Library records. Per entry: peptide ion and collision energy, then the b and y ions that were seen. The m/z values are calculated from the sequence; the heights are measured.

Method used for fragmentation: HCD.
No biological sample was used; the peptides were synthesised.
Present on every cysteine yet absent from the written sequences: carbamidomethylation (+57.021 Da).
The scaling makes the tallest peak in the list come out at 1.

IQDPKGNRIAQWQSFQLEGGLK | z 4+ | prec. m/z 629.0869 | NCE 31
    147.113;0.24 y1
    242.150;0.41 b2
    260.197;0.09 y2
    308.687;0.04 y6^2
    317.218;0.08 y3
    357.177;0.59 b3
    372.716;0.05 y7^2
    374.240;0.56 y4
    407.895;0.03 b11^3
    446.250;0.05 y8^2
    454.230;0.01 b4
    455.249;0.03 b8^2
    469.921;0.09 b12^3
    503.282;0.60 y5
    511.791;0.03 b9^2
    512.607;0.10 b13^3
    541.618;0.12 b14^3
    547.309;0.07 b10^2
    582.325;0.05 b5
    590.641;0.03 b15^3
    611.339;0.76 b11^2
    616.366;1.00 y6
    633.327;0.02 b16^3
    671.022;0.01 b17^3
    687.373;0.03 y18^3
    704.378;0.39 b12^2
    719.724;0.11 y19^3
    744.425;0.66 y7
    768.408;0.27 b13^2
    789.745;0.02 b21^3
    802.925;0.34 y14^2
    811.924;0.38 b14^2
    885.458;0.11 b15^2
    891.493;0.24 y8
    949.487;0.06 b16^2
    966.508;0.03 y17^2
    978.525;0.42 y9
    1022.574;0.02 b9
    1093.611;0.02 b10
    1106.584;0.03 y10
    1221.670;0.03 b11

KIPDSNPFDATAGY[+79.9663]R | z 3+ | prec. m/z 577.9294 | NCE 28
    175.119;0.08 y1
    242.186;0.17 b2
    273.607;0.04 y4^2
    324.131;0.06 y5^2
    376.701;0.14 b7^2
    454.266;0.04 b4
    475.170;0.99 y3
    507.748;0.07 b9^2
    539.224;0.06 y9^2
    541.298;0.04 b5
    543.267;0.07 b10^2
    546.207;1.00 y4
    647.255;0.63 y5
    655.341;0.78 b6
    718.292;0.45 y6
    833.319;0.78 y7
    899.462;0.04 b8
    980.387;0.06 y8
    1014.489;0.24 b9
    1085.526;0.07 b10

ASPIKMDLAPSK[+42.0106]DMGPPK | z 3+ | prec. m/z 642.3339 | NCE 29
    147.113;0.05 y1
    159.076;0.09 b2
    171.113;0.01 y3^2
    244.166;0.06 y2
    341.218;0.13 y3
    369.213;0.02 b4
    398.240;0.09 y4
    499.752;1.00 y9^2
    529.280;0.11 y5
    535.271;0.06 y10^2
    628.349;0.01 b6
    644.307;0.10 y6
    743.376;0.06 b7
    778.894;0.04 y14^2
    814.413;0.11 y7
    856.460;0.15 b8
    883.963;0.04 y16^2
    901.445;0.17 y8
    927.497;0.14 b9
    998.498;0.53 y9
    1069.535;0.03 y10

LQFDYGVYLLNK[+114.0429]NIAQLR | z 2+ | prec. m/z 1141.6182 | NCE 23
    175.119;0.29 y1
    242.150;0.14 b2
    288.203;0.44 y2
    416.262;0.49 y3
    487.299;0.63 y4
    504.245;0.25 b4
    667.309;0.24 b5
    714.426;0.38 y6
    724.330;0.14 b6
    808.468;0.12 y13^2
    823.398;0.69 b7
    889.999;0.36 y14^2
    947.513;0.26 y15^2
    956.564;0.35 y7
    986.462;0.50 b8
    1021.047;0.89 y16^2
    1070.607;0.92 y8
    1099.546;0.59 b9
    1183.691;0.87 y9
    1212.630;0.50 b10
    1296.775;0.72 y10
    1459.838;1.00 y11
    1558.906;0.16 y12
    1568.811;0.26 b12
    1615.928;0.42 y13
    1995.033;0.15 b16